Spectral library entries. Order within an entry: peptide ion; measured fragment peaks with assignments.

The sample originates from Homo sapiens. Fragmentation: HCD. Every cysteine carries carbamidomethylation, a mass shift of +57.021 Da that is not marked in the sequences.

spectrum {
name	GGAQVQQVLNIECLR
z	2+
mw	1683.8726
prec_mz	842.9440
peak_mz INTENSITY annotation
101.071 15 immonium Q
110.071 8
120.081 56
124.974 8
129.066 9 int GA
148.825 7
153.811 7
175.118 19 y1
179.029 10
183.149 14
186.087 41 b3
200.103 17 int AQ
203.114 16
228.134 28 int QV
234.170 9
237.136 13
257.123 10 int QQ
290.807 9
314.145 55 b4
325.149 17
328.819 8
356.194 8 int QVQ
368.191 36
396.187 33 b5-NH3
413.212 40 b5
448.232 31 y3
467.268 9
503.496 9
524.241 14 b6-NH3
577.275 30 y4
690.350 14 y5
713.368 10
804.389 50 y6
805.408 35
870.947 12
917.488 83 y7
918.479 41
968.011 66
1016.558 74 y8
1023.513 10
1073.086 17
1073.567 12
1144.616 74 y9
1255.643 17 y10-NH3
1272.678 100 y10
1371.735 34 y11
1372.713 40
}
Assignment confidence: secure

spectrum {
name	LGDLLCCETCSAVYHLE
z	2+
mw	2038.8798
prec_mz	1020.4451
peak_mz INTENSITY annotation
147.112 10
175.119 10
199.180 10 int LL-CO
201.123 11 int DL-CO
227.176 5 int LL
229.118 5 int DL
244.164 15
251.150 11 int HL
274.120 5 int LC
286.139 100 b3
301.132 16 int YH
301.186 26
341.144 12
354.202 10
371.228 42 a4
373.171 5
398.202 34 y3
399.223 41 b4
414.212 5 int YHL
446.171 5
450.110 5 int CCE
467.287 12
481.203 5
484.312 18 a5
512.306 15 b5
559.253 9
561.267 23 y4
570.272 5
640.338 11
660.339 16 y5
661.331 5
731.375 5 y6
818.400 15 y7
836.381 9
837.380 11
845.902 5
846.420 9
922.417 10
950.478 11
975.002 5
978.431 19 y8
1022.453 16
1079.485 25 y9
1081.469 5
1208.538 20 y10
1210.549 10
1268.440 5
1321.641 5
1337.606 12
1338.597 12
1339.592 14
1360.681 13
1368.556 31 y11
1381.532 10
1382.534 10
1468.625 9
1511.581 9
1528.587 58 y12
1584.720 8
1641.676 15 y13
1655.687 5
1690.798 12
1691.823 10
1692.765 8
}
Assignment confidence: secure

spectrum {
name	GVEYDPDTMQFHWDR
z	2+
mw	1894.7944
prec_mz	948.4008
peak_mz INTENSITY annotation
136.075 9 immonium Y
147.112 11
157.097 37 b2
159.091 5 immonium W
175.119 19 y1
177.102 13
205.097 7
213.086 7 int DP
229.118 3 int VE
243.133 3
247.107 7
262.118 11
265.117 7
275.102 16
286.139 34 b3
290.145 9 y2
300.154 3
314.133 7 int PDT
328.113 3 int DPD
381.192 8
390.127 20 int EYD-H2O
408.138 11 int EYD
409.185 5
429.199 7
476.223 22 y3
480.262 5
560.752 8 y8++
561.245 9
564.228 5 b5
573.235 6 int PDTMQ
613.283 26 y4
657.788 7 y10-H2O++
658.283 7 y10-NH3++
666.791 53 y10++
678.282 5
724.298 8 y11++
724.809 5
760.351 20 y5
792.337 10
805.825 3
806.841 5
854.904 5
855.380 6
861.349 5 b14++
870.363 6 y13++
888.411 16 y6
939.399 9 p-H2O++
1019.451 14 y7
1054.427 27
1066.542 5
1120.496 29 y8
1146.600 12
1153.502 19
1158.470 6
1235.527 11 y9
1314.566 5 y10-H2O
1315.558 6 y10-NH3
1332.575 100 y10
1367.582 3
1368.562 4
1447.603 18 y11
1561.651 5
1578.624 4
1610.662 10 y12
}
Assignment confidence: secure

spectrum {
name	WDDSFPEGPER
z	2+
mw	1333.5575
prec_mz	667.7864
peak_mz INTENSITY annotation
102.055 5 immonium E
110.071 2
120.081 24 immonium F
129.102 8
130.050 1
130.065 15
130.086 2
132.081 7
136.075 7
143.081 2
147.076 3
147.112 6
158.093 1 y1-NH3
159.078 2
159.091 46 immonium W
170.060 10
175.118 12 y1
187.071 3 int EG
199.108 1 int PE-CO
201.122 1
202.086 3
203.066 1 int DS
214.097 3
215.138 2
227.102 3 int PE
232.112 1
263.139 4
285.086 16
300.080 3 int DDS-H2O
302.113 9 b2
304.161 1 y2
318.092 2 int DDS
332.123 3
342.668 6 y6++
382.103 5
386.147 1
400.111 9
401.212 3 y3
417.140 6 b3
441.142 1
441.205 2 y4-NH3
447.149 3
458.172 2
458.234 23 y4
459.151 4
469.135 6
486.159 6 b4-H2O
487.141 8
504.170 4 b4
587.278 5 y5
588.205 5
606.217 7
616.205 1
623.244 1
650.266 3
659.270 3 p-NH3++
659.768 5 p-NH3++ iso1
684.329 100 y6
831.400 13 y7
918.427 13 y8
920.456 1
976.422 1
1033.454 16 y9
1148.481 11 y10
}
Assignment confidence: secure

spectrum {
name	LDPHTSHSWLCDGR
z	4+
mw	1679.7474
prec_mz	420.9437
peak_mz INTENSITY annotation
101.072 8
102.056 19
103.055 5
104.054 8
110.072 55 immonium H
120.081 100
129.103 64
130.066 15
130.087 20
131.082 5
133.043 11 immonium C(cam)
136.076 48
143.118 15
147.113 36
157.134 11
158.093 11 y1-NH3
159.077 9
159.092 32 immonium W
167.082 4
171.138 5
175.119 48 y1
183.113 15
185.071 12
185.166 18
187.144 14
201.124 21 a2
215.139 15
226.118 5
229.119 20 b2
231.114 18
232.141 46 y2
234.145 10
235.120 12
246.124 9
249.128 14
259.093 5
274.119 10
289.162 9
299.700 5
319.174 5
347.167 22 y3
385.712 63
393.225 15
394.689 9 b7++
403.192 11
408.687 5
417.189 10
430.304 5
435.244 5
470.235 5
472.290 5
485.220 12
507.199 49 y4
531.239 9 b9++
549.246 24
567.290 5
598.392 10
620.283 38 y5
629.285 9
647.293 5 int PHTSHS
678.358 5
770.416 13
806.361 12 y6
893.396 4 y7
}
Assignment confidence: secure

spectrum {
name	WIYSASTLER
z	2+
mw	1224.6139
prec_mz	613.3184
peak_mz INTENSITY annotation
129.103 1
130.066 5
132.081 2
136.076 5 immonium Y
141.103 2
144.081 2
159.092 12 immonium W
170.061 4
175.120 6 y1
187.087 7
198.128 2
200.144 7
210.129 2
216.099 2
226.120 6
227.155 6
248.109 1
255.150 24
272.177 68 a2
283.145 4
297.157 3
300.172 13 b2
304.163 1 y2
357.070 2
400.221 1 y3-NH3
417.245 1 y3
418.215 2
463.235 1 b3
518.296 3 y4
605.326 10 y5
658.420 3
676.364 11 y6
745.383 1 y7-H2O
763.396 28 y7
908.448 5 y8-H2O
909.439 3 y8-NH3
926.460 100 y8
931.537 8
1002.576 5
1039.546 11 y9
}
Assignment confidence: secure